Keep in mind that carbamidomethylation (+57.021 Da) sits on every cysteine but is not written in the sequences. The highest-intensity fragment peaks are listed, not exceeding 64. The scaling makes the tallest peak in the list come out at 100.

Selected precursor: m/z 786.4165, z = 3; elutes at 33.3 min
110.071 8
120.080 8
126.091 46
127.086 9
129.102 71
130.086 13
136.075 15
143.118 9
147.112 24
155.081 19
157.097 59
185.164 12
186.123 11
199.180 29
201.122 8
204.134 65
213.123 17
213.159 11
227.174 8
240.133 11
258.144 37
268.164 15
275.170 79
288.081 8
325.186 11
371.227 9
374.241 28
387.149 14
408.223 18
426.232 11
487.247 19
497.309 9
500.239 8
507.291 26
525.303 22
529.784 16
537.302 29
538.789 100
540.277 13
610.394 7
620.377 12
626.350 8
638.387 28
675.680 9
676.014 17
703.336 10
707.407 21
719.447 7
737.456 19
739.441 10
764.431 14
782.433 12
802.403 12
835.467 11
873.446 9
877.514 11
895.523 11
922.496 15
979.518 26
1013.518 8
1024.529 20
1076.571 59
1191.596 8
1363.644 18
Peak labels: 147.112 y1, 204.134 y2, 275.170 y3, 374.241 y4, 537.302 y5, 707.407 y6, 835.467 y7, 922.496 y8, 979.518 y9, 1076.571 y10, 538.789 y10 2+, 1191.596 y11, 1363.644 y13, 157.097 b2, 258.144 b3, 525.303 b6, 782.433 b9, 895.523 b10, 130.086 y1-NH3, 186.123 y2-H2O, 529.784 y10-H2O 2+, 240.133 b3-H2O, 507.291 b6-H2O, 764.431 b9-H2O, 877.514 b10-H2O, 129.102 a2, 497.309 a6, 127.086 internal PG-CO, 155.081 internal PG, 185.164 internal VL-CO, 201.122 internal VT, 213.159 internal VL, 268.164 internal PGL, 288.081 internal GDD, 325.186 internal PGLG, 371.227 internal LGTV, 387.149 internal VGDD, 426.232 internal PGLGT, 540.277 internal PGSQK[Acetyl], 703.336 internal PGSQK[Acetyl]Y, 126.091 Imm-K(ac)-NH3, 136.075 Imm-Y, 143.118 Imm-K(ac)
Matches:
1) GVTPGLGTVLVGDDPGSQK[Acetyl]YVAGK, 0.99
Modified residues: acetylation on K19 | Monoisotopic mass: 2356.2274 Da | Matched intensity: 78% | Bond coverage: 17 of 23 | Source protein: Bifunctional protein FolD (folD, Q9K3J6) | Taxon: Streptomyces coelicolor | Measured neutral mass: 2356.228 Da | Stretches of unproven order: G1-V2, P4-L6, G7-V9, G12-D13

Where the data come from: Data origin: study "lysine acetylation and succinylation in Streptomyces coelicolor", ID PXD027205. Species: Streptomyces coelicolor. Experimental condition: strain: M145; material: mycelium cells; medium: TSB with 50 mM glucose; time: log phase, 2 days. The proteins underwent trypsin digestion. Instrument: Q Exactive HF-X (fragmentation by HCD).